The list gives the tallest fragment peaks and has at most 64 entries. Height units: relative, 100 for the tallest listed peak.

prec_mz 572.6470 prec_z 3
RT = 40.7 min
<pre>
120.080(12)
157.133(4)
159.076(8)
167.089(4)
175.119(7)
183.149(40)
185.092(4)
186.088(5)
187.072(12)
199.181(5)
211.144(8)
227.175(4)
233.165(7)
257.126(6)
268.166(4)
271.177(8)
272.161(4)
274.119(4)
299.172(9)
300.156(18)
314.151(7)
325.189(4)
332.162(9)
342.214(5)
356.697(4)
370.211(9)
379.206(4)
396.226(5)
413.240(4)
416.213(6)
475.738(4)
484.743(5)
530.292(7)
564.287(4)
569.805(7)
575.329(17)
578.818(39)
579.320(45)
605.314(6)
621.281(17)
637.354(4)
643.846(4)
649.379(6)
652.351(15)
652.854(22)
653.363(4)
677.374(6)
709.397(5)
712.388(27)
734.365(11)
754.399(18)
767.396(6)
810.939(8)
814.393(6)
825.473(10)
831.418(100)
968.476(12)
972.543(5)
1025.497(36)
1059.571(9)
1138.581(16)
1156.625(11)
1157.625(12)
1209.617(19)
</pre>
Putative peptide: DAILFPSFIHSQK(cam)R
Chance of being right: 0.35
Lower-ranked matches: DALLFPSFIHSQK(cam)R (prob. 0.35)
I/L variants: identical fragment masses.
Measured neutral mass: 1714.919 Da
Fragment assignments, assuming the first:
<pre>
120.080(12) "imm(F)"
157.133(4) "unknown"
159.076(8) "a_2"
167.089(4) "unknown"
175.119(7) "y_1"
183.149(40) "unknown"
185.092(4) "unknown"
186.088(5) "unknown"
187.072(12) "b_2"
199.181(5) "unknown"
211.144(8) "unknown"
227.175(4) "unknown"
233.165(7) "unknown"
257.126(6) "unknown"
268.166(4) "unknown"
271.177(8) "unknown"
272.161(4) "a_3"
274.119(4) "unknown"
299.172(9) "unknown"
300.156(18) "b_3"
314.151(7) "FPS-H2O internal"
325.189(4) "unknown"
332.162(9) "FPS internal"
342.214(5) "unknown"
356.697(4) "y_5(2+)"
370.211(9) "unknown"
379.206(4) "unknown"
396.226(5) "unknown"
413.240(4) "b_4"
416.213(6) "unknown"
475.738(4) "unknown"
484.743(5) "unknown"
530.292(7) "y_8(2+)"
564.287(4) "unknown"
569.805(7) "y_9-H2O(2+)"
575.329(17) "y_4"
578.818(39) "y_9(2+)"
579.320(45) "y_9(2+) isotope"
605.314(6) "unknown"
621.281(17) "unknown"
637.354(4) "unknown"
643.846(4) "y_10-NH3(2+)"
649.379(6) "unknown"
652.351(15) "y_10(2+)"
652.854(22) "y_10(2+) isotope"
653.363(4) "unknown"
677.374(6) "unknown"
709.397(5) "unknown"
712.388(27) "y_5"
734.365(11) "unknown"
754.399(18) "unknown"
767.396(6) "unknown"
810.939(8) "unknown"
814.393(6) "unknown"
825.473(10) "y_6"
831.418(100) "unknown"
968.476(12) "unknown"
972.543(5) "y_7"
1025.497(36) "unknown"
1059.571(9) "y_8"
1138.581(16) "unknown"
1156.625(11) "y_9"
1157.625(12) "y_9 isotope"
1209.617(19) "unknown"
</pre>

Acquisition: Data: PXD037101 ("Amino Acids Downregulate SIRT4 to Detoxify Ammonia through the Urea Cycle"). Source organism: Mus musculus. Enzyme used for proteolysis: trypsin. The spectra come from Orbitrap Fusion Lumos, and fragmentation was by HCD.